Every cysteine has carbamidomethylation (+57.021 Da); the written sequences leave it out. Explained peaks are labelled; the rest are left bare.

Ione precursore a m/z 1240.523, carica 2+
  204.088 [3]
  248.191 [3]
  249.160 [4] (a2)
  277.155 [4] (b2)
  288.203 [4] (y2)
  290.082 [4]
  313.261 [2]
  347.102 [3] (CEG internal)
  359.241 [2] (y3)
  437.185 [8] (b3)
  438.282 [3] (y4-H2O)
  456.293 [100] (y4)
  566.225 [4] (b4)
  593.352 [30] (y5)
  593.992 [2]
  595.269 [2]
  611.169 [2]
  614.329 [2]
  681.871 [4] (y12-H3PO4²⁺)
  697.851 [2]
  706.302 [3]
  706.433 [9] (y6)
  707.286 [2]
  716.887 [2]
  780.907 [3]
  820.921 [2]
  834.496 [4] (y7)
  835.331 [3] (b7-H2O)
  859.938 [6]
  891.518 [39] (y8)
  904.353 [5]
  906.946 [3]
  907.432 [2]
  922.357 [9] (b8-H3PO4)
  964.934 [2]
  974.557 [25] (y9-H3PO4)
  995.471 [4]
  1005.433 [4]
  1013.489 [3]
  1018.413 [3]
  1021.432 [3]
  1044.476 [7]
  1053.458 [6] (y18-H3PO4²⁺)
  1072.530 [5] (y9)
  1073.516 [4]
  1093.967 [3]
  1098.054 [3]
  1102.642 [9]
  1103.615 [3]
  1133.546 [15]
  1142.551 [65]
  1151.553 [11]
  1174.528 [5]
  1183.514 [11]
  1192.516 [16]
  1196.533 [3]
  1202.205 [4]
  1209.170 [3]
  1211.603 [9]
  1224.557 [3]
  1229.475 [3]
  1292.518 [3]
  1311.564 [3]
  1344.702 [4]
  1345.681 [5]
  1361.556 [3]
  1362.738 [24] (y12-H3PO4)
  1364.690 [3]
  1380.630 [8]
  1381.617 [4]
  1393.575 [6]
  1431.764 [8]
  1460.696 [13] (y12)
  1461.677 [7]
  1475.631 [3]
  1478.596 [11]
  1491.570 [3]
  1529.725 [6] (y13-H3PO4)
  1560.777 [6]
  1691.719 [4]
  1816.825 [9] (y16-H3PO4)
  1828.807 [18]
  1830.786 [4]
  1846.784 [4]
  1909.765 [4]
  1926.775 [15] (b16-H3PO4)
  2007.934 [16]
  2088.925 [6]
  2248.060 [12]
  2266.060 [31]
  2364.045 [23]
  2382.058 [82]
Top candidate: YLCEGTES[+79.9663]PYQT[+79.9663]GQLHPAIR
Conf.: very likely, 95%
Mods: phosphorylation on S8 and phosphorylation on T12 | Chemical formula: C101H156N28O39P2S | Share of listed intensity explained: 39% | Protein: Receptor-type tyrosine-protein phosphatase kappa (PTPRK, Q15262) | Protein's organism: Homo sapiens | Order not fixed by the main ion series: Y1-L2, G5-S8, P9-Q11, I19-R20

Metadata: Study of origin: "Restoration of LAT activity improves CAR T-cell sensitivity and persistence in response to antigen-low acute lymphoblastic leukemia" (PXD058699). The origin of the sample is Homo sapiens. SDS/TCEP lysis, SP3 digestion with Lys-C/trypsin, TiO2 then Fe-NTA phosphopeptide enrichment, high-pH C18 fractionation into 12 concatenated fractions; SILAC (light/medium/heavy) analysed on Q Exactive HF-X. Protein digestion was performed with trypsin. MS used: Q Exactive HF-X. Note that fragments of known charge are reported as if singly charged.